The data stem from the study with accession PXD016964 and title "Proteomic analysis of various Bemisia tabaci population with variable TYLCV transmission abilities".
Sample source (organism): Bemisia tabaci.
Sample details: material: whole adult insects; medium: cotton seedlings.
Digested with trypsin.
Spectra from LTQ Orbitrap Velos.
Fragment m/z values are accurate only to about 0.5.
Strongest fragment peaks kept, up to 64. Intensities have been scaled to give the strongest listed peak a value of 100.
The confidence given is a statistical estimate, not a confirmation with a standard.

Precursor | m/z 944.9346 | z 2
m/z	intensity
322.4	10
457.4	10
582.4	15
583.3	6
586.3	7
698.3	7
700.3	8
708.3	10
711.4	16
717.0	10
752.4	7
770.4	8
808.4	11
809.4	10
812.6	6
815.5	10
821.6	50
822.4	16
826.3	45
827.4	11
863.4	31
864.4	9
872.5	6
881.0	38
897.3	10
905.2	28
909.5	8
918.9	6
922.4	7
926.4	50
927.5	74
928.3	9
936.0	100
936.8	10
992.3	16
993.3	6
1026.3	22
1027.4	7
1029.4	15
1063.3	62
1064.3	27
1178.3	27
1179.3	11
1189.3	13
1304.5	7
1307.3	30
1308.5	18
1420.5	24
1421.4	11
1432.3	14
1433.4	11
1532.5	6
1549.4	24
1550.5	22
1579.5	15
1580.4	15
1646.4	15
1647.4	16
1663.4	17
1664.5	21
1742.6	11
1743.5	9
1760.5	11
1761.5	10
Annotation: y_4+ = 586.3, y_5+ +N = 700.3, y_6+ +Y = 863.4, y_7+ +E = 992.3, y_8+ +A = 1063.3, y_9+ +D = 1178.3, y_10+ +E = 1307.3, y_11+ +I = 1420.5, y_12+ +E = 1549.4, y_13+ +N = 1663.4, y_14+ +P = 1760.5, y_14++ = 881.0, b_5+ = 582.4, b_7+ +ED = 826.3, b_8+ +A = 897.3, b_9+ +E = 1026.3, b_10+ +Y = 1189.3, b_12+ +NE = 1432.3, b_13+ +F = 1579.5, b_14+ +Y = 1742.6, y_12-NH3+ = 1532.5, b_7-H2O+ = 808.4, prec-H2O++ = 936.0, b_5+ M+1 = 583.3, b_7+ M+1 = 827.4, y_6+ M+1 = 864.4, y_7+ M+1 = 993.3, b_9+ M+1 = 1027.4, y_8+ M+1 = 1064.3, y_9+ M+1 = 1179.3, y_10+ M+1 = 1308.5, y_11+ M+1 = 1421.4, b_12+ M+1 = 1433.4, y_12+ M+1 = 1550.5, b_13+ M+1 = 1580.4, y_13+ M+1 = 1664.5, b_14+ M+1 = 1743.5, y_14+ M+1 = 1761.5
Best match: KPNEIEDAEYNEFYK (confidence 99%)
Modified residues: none
Bonds covered: 14 of 14
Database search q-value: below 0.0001
From protein: Heat shock protein 83 (BEMITA_LOCUS7799, A0A7S5HG21)
Measured neutral mass: 1887.855 Da
Stretches of unproven order: none